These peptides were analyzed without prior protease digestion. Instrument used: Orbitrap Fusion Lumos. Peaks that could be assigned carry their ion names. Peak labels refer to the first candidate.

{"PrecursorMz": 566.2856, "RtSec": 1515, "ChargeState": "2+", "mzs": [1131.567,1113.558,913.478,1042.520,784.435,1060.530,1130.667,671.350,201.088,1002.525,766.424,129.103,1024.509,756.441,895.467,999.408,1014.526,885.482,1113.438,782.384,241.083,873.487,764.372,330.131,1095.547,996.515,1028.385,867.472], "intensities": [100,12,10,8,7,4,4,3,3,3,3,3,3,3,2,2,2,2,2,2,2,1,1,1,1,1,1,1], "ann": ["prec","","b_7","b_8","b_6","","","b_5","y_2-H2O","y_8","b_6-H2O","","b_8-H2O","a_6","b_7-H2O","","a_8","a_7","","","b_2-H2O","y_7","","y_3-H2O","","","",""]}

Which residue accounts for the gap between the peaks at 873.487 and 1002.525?
Here the gap is 129.038, a match for glutamate (E) with its residue mass of 129.043.

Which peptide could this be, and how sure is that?
EERQKIEEA
Confidence in the match: confident